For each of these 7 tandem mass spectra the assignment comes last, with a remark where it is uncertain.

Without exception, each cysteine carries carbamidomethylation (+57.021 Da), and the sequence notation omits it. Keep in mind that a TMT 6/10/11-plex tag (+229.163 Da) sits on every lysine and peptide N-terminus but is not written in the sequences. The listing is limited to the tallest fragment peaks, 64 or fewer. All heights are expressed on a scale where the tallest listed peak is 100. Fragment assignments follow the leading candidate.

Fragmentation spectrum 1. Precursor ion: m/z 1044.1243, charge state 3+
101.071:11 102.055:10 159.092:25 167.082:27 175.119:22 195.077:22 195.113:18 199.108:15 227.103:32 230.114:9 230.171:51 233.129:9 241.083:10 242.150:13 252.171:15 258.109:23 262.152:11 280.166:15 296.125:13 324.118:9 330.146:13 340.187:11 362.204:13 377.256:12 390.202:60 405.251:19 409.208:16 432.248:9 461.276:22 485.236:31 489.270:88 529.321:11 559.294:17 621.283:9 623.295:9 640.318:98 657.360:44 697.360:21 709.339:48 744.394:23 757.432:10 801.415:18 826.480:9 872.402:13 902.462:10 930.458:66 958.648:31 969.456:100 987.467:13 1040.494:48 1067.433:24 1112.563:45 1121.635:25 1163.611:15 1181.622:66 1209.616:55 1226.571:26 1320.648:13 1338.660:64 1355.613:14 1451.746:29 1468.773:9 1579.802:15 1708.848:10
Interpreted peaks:
mz,ion
175.119,y1 +R
262.152,y2 +S
640.318,y6
1067.433,y9 +PYS[Phospho]
390.202,b1 +C
489.270,b2 +V
657.360,b4 +PA
744.394,b5 +S
801.415,b6 +G
930.458,b7 +E
623.295,y6-NH3
709.339,y7-H3PO4
872.402,y8-H3PO4
969.456,y9-H3PO4
485.236,y9-H3PO4^2
1040.494,y10-H3PO4
1226.571,y11-H3PO4
1355.613,y12-H3PO4
1112.563,b9-H3PO4
1209.616,b10-H3PO4
1338.660,b11-H3PO4
1451.746,b12-H3PO4
1579.802,b13-H3PO4
1708.848,b14-H3PO4
362.204,a1
461.276,a2
902.462,a7
199.108,internal-PE-CO
227.103,internal-PE
230.114,internal-QE-CO
242.150,internal-LQ
258.109,internal-QE
340.187,internal-PEL
101.071,Imm-Q
102.055,Imm-E
159.092,Imm-W
230.171,whole tag
Matches:
1) CVPASGELS[Phospho]PELQEWAPYS[Phospho]PGHSSR	almost certain

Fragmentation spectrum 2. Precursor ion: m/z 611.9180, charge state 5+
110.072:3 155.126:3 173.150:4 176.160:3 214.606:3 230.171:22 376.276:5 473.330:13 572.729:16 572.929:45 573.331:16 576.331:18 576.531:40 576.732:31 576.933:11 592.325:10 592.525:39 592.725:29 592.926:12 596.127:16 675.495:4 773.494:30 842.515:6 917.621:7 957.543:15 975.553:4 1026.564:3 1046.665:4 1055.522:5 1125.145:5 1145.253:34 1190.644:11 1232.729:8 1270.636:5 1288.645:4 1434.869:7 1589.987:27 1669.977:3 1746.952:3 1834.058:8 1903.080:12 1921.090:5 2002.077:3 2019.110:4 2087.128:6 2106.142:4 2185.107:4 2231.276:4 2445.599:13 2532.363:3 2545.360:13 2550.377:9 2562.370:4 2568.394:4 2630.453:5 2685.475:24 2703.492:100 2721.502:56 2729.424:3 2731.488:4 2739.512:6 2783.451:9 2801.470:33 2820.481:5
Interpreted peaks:
mz,ion
376.276,y1 +K
473.330,y2 +P
917.621,y4 +SK
1046.665,y5 +E
1232.729,y7 +GE
1589.987,y8 +K
1834.058,y10 +ED
773.494,b3 +KAD
1055.522,b5 +S[Phospho]D
1903.080,y11-H3PO4
2185.107,y13-H3PO4
842.515,b4-H3PO4
957.543,b5-H3PO4
592.325,p-H3PO4^5
230.171,whole tag
Matches:
1) KADS[Phospho]DS[Phospho]EDKGEESKPK	almost certain

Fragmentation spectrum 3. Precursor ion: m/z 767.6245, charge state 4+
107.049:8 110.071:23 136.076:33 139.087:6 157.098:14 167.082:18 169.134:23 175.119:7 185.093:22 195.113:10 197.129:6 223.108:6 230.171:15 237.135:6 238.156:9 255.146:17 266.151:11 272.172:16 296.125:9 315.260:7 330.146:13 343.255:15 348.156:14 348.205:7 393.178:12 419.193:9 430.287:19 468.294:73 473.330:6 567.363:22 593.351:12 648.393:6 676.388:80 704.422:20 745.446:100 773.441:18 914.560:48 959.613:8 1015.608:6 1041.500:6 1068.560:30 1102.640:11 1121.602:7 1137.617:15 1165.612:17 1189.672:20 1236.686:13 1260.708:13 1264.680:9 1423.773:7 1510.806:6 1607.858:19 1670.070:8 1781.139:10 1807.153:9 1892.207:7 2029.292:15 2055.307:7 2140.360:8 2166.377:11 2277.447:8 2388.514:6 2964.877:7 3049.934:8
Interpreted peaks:
mz,ion
175.119,y1 +R
272.172,y2 +P
468.294,y4 +PV
567.363,y5 +V
704.422,y6 +H
914.560,y8 +PL
1015.608,y9 +T
1102.640,y10 +S
1189.672,y11 +S
1260.708,y12 +A
1423.773,y13 +Y
1510.806,y14 +S
1607.858,y15 +P
343.255,b1 +I
430.287,b2 +S
593.351,b3 +Y
255.146,y2-NH3
1041.500,y19-H2O^2
676.388,b4-H3PO4
773.441,b5-H3PO4
315.260,a1
157.098,internal-PS-CO
167.082,internal-PS-H2O
169.134,internal-PV-CO
185.093,internal-PS
195.113,internal-PP
197.129,internal-PV
237.135,internal-HV
330.146,internal-PSY-H2O
348.156,internal-PSY
348.205,internal-PLH
419.193,internal-PSYA
110.071,Imm-H
136.076,Imm-Y
230.171,whole tag
Matches:
1) ISYT[Phospho]PPES[Phospho]PVPSYASSTPLHVPVPR	almost certain

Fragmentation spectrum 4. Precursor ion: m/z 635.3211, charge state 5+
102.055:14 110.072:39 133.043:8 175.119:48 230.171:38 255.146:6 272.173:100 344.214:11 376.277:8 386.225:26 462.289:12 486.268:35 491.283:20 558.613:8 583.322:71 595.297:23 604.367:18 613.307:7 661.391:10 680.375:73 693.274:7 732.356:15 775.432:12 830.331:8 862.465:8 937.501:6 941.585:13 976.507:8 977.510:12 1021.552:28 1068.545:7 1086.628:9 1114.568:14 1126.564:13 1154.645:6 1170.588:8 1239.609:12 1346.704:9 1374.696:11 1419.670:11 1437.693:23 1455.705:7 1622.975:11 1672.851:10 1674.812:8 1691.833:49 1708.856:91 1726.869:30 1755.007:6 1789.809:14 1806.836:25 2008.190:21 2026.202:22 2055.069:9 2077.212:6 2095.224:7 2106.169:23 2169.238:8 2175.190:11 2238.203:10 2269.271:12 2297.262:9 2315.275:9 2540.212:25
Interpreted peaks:
mz,ion
175.119,y1 +R
486.268,y4 +PVD
583.322,y5 +P
680.375,y6 +P
1419.670,y22-H2O^2
386.225,b2-H3PO4
1021.552,b5-H3PO4
2106.169,b15-H3PO4
604.367,internal-PPRRP
102.055,Imm-E
133.043,Imm-C(cam)
230.171,whole tag
Matches:
1) SS[Phospho]PKT[Phospho]PPRRPVPVADCEPPPVDR	more likely than not
2) S[Phospho]SPKT[Phospho]PPRRPVPVADCEPPPVDR	less likely
The site of the modification is ambiguous.

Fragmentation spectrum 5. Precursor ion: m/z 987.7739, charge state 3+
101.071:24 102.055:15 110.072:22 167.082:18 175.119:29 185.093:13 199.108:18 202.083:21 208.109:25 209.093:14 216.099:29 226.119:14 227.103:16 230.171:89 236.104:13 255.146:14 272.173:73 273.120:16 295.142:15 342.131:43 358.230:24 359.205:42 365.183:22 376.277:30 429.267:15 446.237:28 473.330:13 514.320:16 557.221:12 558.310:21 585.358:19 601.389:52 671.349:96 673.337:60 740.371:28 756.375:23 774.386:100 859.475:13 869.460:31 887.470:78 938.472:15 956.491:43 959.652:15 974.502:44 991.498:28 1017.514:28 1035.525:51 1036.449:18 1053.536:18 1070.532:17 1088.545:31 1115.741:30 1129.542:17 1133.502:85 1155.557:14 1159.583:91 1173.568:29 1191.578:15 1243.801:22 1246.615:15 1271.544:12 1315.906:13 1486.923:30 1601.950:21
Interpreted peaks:
mz,ion
175.119,y1 +R
272.173,y2 +P
359.205,y3 +S
446.237,y4 +S
671.349,y6 +PQ
1036.449,y9 +PTS[Phospho]
1133.502,y10 +P
358.230,b1 +Q
429.267,b2 +A
558.310,b3 +E
673.337,b4 +D
774.386,b5 +T
887.470,b6 +I
974.502,b7 +S
1088.545,b8 +N
1159.583,b9 +A
1246.615,b10 +S
255.146,y2-NH3
740.371,y7-H3PO4
938.472,y9-H3PO4
1035.525,y10-H3PO4
756.375,b5-H2O
869.460,b6-H2O
956.491,b7-H2O
1070.532,b8-H2O
859.475,a6
167.082,internal-SP-H2O
185.093,internal-SP
199.108,internal-PT
202.083,internal-SN
216.099,internal-SQ
226.119,internal-PQ
273.120,internal-SNA
101.071,Imm-Q
102.055,Imm-E
230.171,whole tag
Matches:
1) QAEDTISNASSQLSS[Phospho]PPTS[Phospho]PQSSPR	highly likely
2) QAEDTISNASSQLS[Phospho]SPPTS[Phospho]PQSSPR	less likely
The site of the modification is ambiguous.

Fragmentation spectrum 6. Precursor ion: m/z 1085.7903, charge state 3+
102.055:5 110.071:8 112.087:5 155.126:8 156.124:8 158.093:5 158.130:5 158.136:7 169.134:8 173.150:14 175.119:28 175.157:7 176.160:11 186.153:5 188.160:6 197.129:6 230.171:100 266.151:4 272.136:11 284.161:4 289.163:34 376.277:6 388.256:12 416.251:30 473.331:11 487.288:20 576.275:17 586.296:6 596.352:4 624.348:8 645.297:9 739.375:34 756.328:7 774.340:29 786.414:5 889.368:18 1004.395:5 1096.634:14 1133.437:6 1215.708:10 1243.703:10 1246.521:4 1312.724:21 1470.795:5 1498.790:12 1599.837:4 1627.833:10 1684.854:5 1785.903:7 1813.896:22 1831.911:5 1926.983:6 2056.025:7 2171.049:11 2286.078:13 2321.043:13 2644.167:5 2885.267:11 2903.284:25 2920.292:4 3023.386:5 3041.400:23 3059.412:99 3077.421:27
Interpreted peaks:
mz,ion
175.119,y1 +R
289.163,y2 +N
576.275,y5 +GTE
416.251,b1 +W
487.288,b2 +A
624.348,b3 +H
739.375,b4 +D
1096.634,b5 +K
1243.703,b6 +F
158.093,y1-NH3
272.136,y2-NH3
645.297,y6-H3PO4
774.340,y7-H3PO4
889.368,y8-H3PO4
1004.395,y9-H3PO4
1133.437,y10-H3PO4
1246.521,y11-H3PO4
1312.724,b7-H3PO4
1498.790,b9-H3PO4
1627.833,b10-H3PO4
1684.854,b11-H3PO4
1813.896,b12-H3PO4
1926.983,b13-H3PO4
2056.025,b14-H3PO4
2171.049,b15-H3PO4
2286.078,b16-H3PO4
388.256,a1
596.352,a3
1215.708,a6
102.055,Imm-E
110.071,Imm-H
112.087,Imm-R-NH3
230.171,whole tag
Matches:
1) WAHDKFS[Phospho]GEEGEIEDDES[Phospho]GTENR	almost certain

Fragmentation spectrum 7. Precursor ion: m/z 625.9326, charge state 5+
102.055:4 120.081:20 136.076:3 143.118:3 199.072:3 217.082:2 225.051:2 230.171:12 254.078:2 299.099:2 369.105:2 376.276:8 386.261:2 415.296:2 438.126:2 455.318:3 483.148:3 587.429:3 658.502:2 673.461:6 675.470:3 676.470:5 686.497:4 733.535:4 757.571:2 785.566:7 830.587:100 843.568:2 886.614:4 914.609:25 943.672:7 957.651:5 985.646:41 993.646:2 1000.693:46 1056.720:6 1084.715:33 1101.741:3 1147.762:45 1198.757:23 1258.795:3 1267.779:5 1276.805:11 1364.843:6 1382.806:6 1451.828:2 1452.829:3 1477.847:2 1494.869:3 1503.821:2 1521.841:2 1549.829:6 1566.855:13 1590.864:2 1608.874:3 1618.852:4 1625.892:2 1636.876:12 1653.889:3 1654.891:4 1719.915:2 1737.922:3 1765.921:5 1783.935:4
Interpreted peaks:
mz,ion
376.276,y1 +K
733.535,y2 +K
830.587,y3 +P
943.672,y4 +I
1000.693,y5 +G
1147.762,y6 +F
1276.805,y7 +E
587.429,b1 +K
686.497,b2 +V
785.566,b3 +V
914.609,b4 +E
985.646,b5 +A
1084.715,b6 +V
1198.757,b7 +N
1258.795,y7-H2O
1267.779,b8-H3PO4
1382.806,b9-H3PO4
658.502,a2
757.571,a3
886.614,a4
957.651,a5
1056.720,a6
199.072,internal-SE-H2O
217.082,internal-SE
455.318,internal-PK
102.055,Imm-E
120.081,Imm-F
230.171,whole tag
Matches:
1) KVVEAVNS[Phospho]DS[Phospho]DSEFGIPKK	about even
2) KVVEAVNS[Phospho]DSDS[Phospho]EFGIPKK	less likely
3) KVVEAVNSDS[Phospho]DS[Phospho]EFGIPKK	less likely
The site of the modification is ambiguous.

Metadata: The sample derives from Homo sapiens. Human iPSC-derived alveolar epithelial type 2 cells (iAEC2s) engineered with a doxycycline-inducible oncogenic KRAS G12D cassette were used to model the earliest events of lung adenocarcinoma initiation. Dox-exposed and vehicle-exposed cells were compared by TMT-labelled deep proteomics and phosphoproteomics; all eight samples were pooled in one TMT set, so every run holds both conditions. Protein digestion was performed with trypsin. Spectra were acquired on Q Exactive HF-X. The peak lists were processed by MaxQuant, which moves fragments of known charge to their 1+ m/z.